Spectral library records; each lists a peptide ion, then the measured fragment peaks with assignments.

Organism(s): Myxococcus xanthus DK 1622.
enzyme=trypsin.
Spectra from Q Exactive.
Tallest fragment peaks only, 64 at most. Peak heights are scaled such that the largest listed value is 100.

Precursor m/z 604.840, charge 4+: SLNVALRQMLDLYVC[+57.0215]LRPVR
169.097	3	?
173.129	100	a2+
175.119	12	y1+
175.133	1	?
186.124	13	y3++
201.123	23	b2+
214.118	6	internal NV
228.134	2	internal LN
229.119	1	internal LD
285.156	2	internal NVA
315.167	14	b3+
371.241	6	y3+
414.236	3	b4+
450.264	3	y7++
510.312	1	y4-NH3+
531.797	6	y8++
588.340	25	y9++
601.325	1	?
607.000	4	y14+++
623.402	1	y5-NH3+
644.694	9	y15+++
645.854	19	y10++
668.373	38	y16+++
682.397	1	?
701.397	20	y17+++
728.058	1	?
733.734	8	?
739.307	1	?
739.409	69	y18+++
743.404	4	?
753.337	1	?
754.337	2	?
757.398	1	?
767.918	2	y12++
768.418	4	?
777.100	1	y19+++
780.762	3	?
783.429	7	y6-NH3+
823.430	1	y13-NH3++
828.444	4	?
831.948	1	y13++
832.440	4	?
882.504	5	?
901.483	4	y14-NH3++
927.510	1	?
993.530	5	?
994.058	3	?
1007.563	1	?
1013.560	1	b9+
1022.058	2	?
1030.560	1	?
1041.549	8	?
1045.558	1	y8-NH3+
1154.640	1	?
Probability: 0.99

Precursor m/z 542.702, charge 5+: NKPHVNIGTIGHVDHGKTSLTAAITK
187.144	23	?
198.124	9	?
200.139	19	?
201.123	11	?
209.092	37	?
214.119	15	?
215.104	12	?
215.138	12	?
223.155	10	?
225.136	10	b2-H2O+
226.119	26	b2-NH3+
230.150	12	y2-H2O+
235.120	32	?
239.132	15	b4++
240.134	28	?
243.146	11	b2+
248.161	35	y2+
251.150	20	?
288.665	10	b5++
303.178	28	?
345.688	26	b6++
361.245	10	y3+
379.199	27	?
417.238	16	?
432.283	13	y4+
448.229	10	internal PHVN
476.223	22	?
477.260	37	b4+
480.608	20	?
503.320	19	y5+
527.286	13	?
536.942	10	?
539.301	16	p-NH3^5
539.496	11	?
547.262	33	?
548.264	36	?
566.317	9	b11++
604.369	34	y6+
614.357	19	y12++
617.591	12	?
617.842	16	?
630.344	11	?
636.344	27	y19+++
644.304	11	?
659.788	15	?
661.797	11	?
671.872	19	y13++
705.375	13	?
710.325	28	?
711.328	59	?
717.458	15	y7+
721.406	12	y14++
727.822	14	?
804.486	18	y8+
818.445	19	y16++
825.349	31	?
826.354	100	?
832.467	10	?
833.468	32	?
839.313	11	?
884.371	11	?
905.536	16	y9+
925.423	31	?
954.022	15	y19++
Probability: 0.99

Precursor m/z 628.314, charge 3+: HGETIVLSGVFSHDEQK
130.086	13	y1-NH3+
147.113	15	y1+
183.149	7	?
195.088	22	b2+
211.144	8	?
226.118	19	?
240.134	10	?
253.093	7	internal HD
257.160	9	y2-H2O+
258.144	17	y2-NH3+
275.171	7	y2+
288.118	6	internal GET
306.119	8	b3-H2O+
313.151	11	?
319.170	9	b6++
324.130	8	b3+
328.655	8	y5++
340.125	8	internal SHD
372.169	11	y6++
375.711	12	b7++
386.202	8	y3-H2O+
404.215	6	y3+
407.168	10	b4-H2O+
410.221	12	b8-H2O++
425.178	20	b4+
426.234	6	?
438.732	7	b9-H2O++
445.703	19	y7++
469.170	7	internal SHDE
487.193	6	internal FSHD
510.265	11	a5+
513.792	6	?
519.240	16	y4+
520.252	24	b5-H2O+
538.262	66	b5+
562.315	7	?
562.813	9	?
567.266	10	y10++
571.324	33	?
609.334	12	a6+
616.231	8	?
619.318	13	b6-H2O+
637.330	100	b6+
656.302	19	y5+
722.418	6	a7+
730.316	8	?
743.330	39	y6+
744.319	12	?
750.415	20	b7+
804.885	7	b15++
828.496	15	?
829.496	32	?
876.463	16	b9-H2O+
890.399	55	y7+
894.466	27	b9+
915.528	12	?
916.527	29	?
989.475	8	y8+
993.532	9	b10+
1043.582	6	?
1044.583	13	?
1046.484	20	y9+
1133.521	41	y10+
1246.598	11	y11+
Probability: 0.99